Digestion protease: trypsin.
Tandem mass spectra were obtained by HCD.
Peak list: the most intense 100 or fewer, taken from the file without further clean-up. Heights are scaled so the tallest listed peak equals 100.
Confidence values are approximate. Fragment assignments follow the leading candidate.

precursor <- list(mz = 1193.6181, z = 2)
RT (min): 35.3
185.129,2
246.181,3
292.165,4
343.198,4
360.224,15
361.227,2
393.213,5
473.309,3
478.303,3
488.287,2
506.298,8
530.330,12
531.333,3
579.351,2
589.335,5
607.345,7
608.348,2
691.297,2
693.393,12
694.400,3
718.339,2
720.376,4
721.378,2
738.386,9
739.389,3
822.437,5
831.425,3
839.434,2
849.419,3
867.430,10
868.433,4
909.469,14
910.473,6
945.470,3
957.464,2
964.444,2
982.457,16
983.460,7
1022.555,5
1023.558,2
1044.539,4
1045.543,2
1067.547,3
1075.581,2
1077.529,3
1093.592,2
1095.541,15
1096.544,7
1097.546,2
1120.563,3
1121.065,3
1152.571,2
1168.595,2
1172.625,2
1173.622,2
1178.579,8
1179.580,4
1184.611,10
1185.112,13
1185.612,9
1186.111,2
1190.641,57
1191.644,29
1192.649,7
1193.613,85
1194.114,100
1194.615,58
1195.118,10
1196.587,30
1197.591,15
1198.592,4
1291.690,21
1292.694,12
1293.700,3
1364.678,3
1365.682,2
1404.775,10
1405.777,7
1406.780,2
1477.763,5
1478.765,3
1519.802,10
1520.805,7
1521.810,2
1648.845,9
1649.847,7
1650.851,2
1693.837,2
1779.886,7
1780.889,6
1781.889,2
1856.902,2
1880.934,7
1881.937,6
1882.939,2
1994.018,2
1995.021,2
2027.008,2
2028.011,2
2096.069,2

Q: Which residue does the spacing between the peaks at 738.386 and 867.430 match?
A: Difference 129.044, in line with glutamate (E) (residue mass 129.043).

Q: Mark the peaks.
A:
m/z 185.129: AL internal
m/z 246.181: y2
m/z 292.165: b2
m/z 343.198: y3-17
m/z 360.224: y3
m/z 361.227: y3 iso1
m/z 393.213: b3
m/z 473.309: y4
m/z 478.303: a4
m/z 488.287: b4-18
m/z 506.298: b4
m/z 530.330: y5
m/z 531.333: y5 iso1
m/z 579.351: a5
m/z 589.335: b5-18
m/z 607.345: b5
m/z 608.348: b5 iso1
m/z 693.393: y6
m/z 694.400: y6 iso1
m/z 720.376: b6-18
m/z 721.378: b6-18 iso1
m/z 738.386: b6
m/z 739.389: b6 iso1
m/z 822.437: y7
m/z 839.434: a7
m/z 849.419: b7-18
m/z 867.430: b7
m/z 868.433: b7 iso1
m/z 909.469: y8
m/z 910.473: y8 iso1
m/z 957.464: b17^2+
m/z 964.444: b8-18
m/z 982.457: b8
m/z 983.460: b8 iso1
m/z 1022.555: y9
m/z 1023.558: y9 iso1
m/z 1067.547: a9
m/z 1075.581: y10-18
m/z 1077.529: b9-18
m/z 1093.592: y10
m/z 1095.541: b9
m/z 1096.544: b9 iso1
m/z 1097.546: b9 iso2
m/z 1120.563: b20^2+
m/z 1121.065: b20^2+ iso1
m/z 1168.595: a10
m/z 1172.625: y11-18
m/z 1173.622: y11-18 iso1
m/z 1178.579: b10-18
m/z 1179.580: b10-18 iso1
m/z 1184.611: precursor-18^2+
m/z 1185.112: precursor-18^2+ iso1
m/z 1185.612: precursor-18^2+ iso2
m/z 1186.111: precursor-18^2+ iso3
m/z 1190.641: y11
m/z 1191.644: y11 iso1
m/z 1192.649: y11 iso2
m/z 1193.613: precursor^2+
m/z 1194.114: precursor^2+ iso1
m/z 1194.615: precursor^2+ iso2
m/z 1195.118: precursor^2+ iso3
m/z 1196.587: b10
m/z 1197.591: b10 iso1
m/z 1198.592: b10 iso2
m/z 1291.690: y12
m/z 1292.694: y12 iso1
m/z 1293.700: y12 iso2
m/z 1364.678: b12
m/z 1365.682: b12 iso1
m/z 1404.775: y13
m/z 1405.777: y13 iso1
m/z 1406.780: y13 iso2
m/z 1477.763: b13
m/z 1478.765: b13 iso1
m/z 1519.802: y14
m/z 1520.805: y14 iso1
m/z 1521.810: y14 iso2
m/z 1648.845: y15
m/z 1649.847: y15 iso1
m/z 1650.851: y15 iso2
m/z 1693.837: b15
m/z 1779.886: y16
m/z 1780.889: y16 iso1
m/z 1781.889: y16 iso2
m/z 1856.902: b16
m/z 1880.934: y17
m/z 1881.937: y17 iso1
m/z 1882.939: y17 iso2
m/z 1994.018: y18
m/z 1995.021: y18 iso1
m/z 2027.008: b18
m/z 2028.011: b18 iso1

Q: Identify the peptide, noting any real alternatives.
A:
1. KYTLTMEDLTPALSEYGINVK (high)